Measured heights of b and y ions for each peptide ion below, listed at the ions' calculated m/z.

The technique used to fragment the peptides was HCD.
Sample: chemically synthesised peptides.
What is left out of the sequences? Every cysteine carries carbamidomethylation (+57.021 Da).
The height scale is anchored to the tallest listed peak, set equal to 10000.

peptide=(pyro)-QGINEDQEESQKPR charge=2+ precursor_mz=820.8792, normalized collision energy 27
- 175.12 : 700 = y1
- 272.17 : 10000 = y2
- 282.14 : 600 = b3
- 396.19 : 2400 = b4
- 400.27 : 2400 = y3
- 501.25 : 1400 = y8^2
- 525.23 : 3601 = b5
- 528.33 : 900 = y4
- 558.77 : 1200 = y9^2
- 615.36 : 2800 = y5
- 623.29 : 900 = y10^2
- 640.26 : 1300 = b6
- 680.31 : 2500 = y11^2
- 736.85 : 400 = y12^2
- 744.40 : 2300 = y6
- 768.32 : 700 = b7
- 873.44 : 2200 = y7
- 897.36 : 1300 = b8
- 1001.50 : 1899 = y8
- 1026.40 : 400 = b9
- 1116.53 : 2100 = y9
- 1245.57 : 600 = y10
- 1359.61 : 100 = y11

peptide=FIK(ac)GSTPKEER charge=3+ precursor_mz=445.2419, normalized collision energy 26
- 175.12 : 200 = y1
- 261.16 : 500 = b2
- 304.16 : 700 = y2
- 329.68 : 700 = y5^2
- 380.20 : 200 = y6^2
- 423.72 : 100 = y7^2
- 431.27 : 300 = b3
- 433.20 : 300 = y3
- 452.23 : 2000 = y8^2
- 515.78 : 100 = b9^2
- 537.28 : 10000 = y9^2
- 561.30 : 200 = y4
- 593.82 : 1500 = y10^2
- 658.35 : 1200 = y5
- 759.40 : 200 = y6
- 846.43 : 300 = y7
- 903.45 : 700 = y8

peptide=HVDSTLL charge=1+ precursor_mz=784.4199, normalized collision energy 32
- 237.13 : 10000 = b2
- 245.19 : 300 = y2
- 352.16 : 3799 = b3
- 439.19 : 1801 = b4
- 540.24 : 2000 = b5
- 653.33 : 2800 = b6

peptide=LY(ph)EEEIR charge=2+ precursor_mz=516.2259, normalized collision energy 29
- 175.12 : 1400 = y1
- 288.20 : 3201 = y2
- 357.12 : 4099 = b2
- 417.25 : 1400 = y3
- 486.16 : 1200 = b3
- 546.29 : 2400 = y4
- 615.21 : 600 = b4
- 675.33 : 9600 = y5
- 744.25 : 600 = b5
- 918.36 : 10000 = y6